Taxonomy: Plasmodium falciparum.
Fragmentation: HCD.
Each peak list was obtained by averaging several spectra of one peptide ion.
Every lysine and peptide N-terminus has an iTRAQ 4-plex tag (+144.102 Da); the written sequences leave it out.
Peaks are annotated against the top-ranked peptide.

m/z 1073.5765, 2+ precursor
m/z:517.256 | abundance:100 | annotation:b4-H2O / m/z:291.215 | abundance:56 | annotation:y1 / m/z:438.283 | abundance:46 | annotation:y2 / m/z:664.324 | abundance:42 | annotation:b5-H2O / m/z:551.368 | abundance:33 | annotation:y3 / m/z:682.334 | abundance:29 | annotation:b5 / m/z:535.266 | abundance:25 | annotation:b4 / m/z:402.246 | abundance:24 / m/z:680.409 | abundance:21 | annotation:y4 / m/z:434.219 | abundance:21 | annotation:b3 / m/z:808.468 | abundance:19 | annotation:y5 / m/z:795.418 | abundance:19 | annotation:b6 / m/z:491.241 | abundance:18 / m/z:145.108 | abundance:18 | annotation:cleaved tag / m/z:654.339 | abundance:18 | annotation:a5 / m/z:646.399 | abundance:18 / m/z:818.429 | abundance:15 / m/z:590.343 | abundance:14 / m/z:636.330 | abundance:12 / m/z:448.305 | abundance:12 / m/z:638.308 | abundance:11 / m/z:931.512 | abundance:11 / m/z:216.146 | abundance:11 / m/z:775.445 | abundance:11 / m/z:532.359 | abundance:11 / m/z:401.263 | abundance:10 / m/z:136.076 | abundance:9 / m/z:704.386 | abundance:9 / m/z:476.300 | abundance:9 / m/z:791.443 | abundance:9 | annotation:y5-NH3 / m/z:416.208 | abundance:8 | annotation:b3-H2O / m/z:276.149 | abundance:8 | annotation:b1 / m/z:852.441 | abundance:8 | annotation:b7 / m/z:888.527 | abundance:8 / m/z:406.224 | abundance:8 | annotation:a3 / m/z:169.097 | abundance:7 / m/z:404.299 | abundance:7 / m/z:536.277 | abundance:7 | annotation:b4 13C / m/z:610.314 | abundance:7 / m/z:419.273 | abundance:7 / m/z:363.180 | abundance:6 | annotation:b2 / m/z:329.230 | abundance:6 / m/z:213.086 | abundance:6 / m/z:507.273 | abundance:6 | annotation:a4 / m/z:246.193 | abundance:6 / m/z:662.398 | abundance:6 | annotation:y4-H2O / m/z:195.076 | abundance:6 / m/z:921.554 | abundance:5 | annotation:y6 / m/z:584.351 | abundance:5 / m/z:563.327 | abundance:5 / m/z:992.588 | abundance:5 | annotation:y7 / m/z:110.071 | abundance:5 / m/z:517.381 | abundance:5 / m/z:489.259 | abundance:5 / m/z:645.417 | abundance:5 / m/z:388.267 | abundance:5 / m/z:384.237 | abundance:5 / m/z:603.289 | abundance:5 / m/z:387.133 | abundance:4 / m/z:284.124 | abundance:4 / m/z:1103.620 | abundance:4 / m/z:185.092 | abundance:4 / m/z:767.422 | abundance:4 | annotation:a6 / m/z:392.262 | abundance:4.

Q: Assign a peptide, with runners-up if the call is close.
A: MSATFIGNSTAIQELFK
Certainty: high, 99%

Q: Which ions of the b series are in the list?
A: b1, b2, b3, b4, b5, b6 and b7.

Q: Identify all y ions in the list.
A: y1, y2, y3, y4, y5, y6 and y7.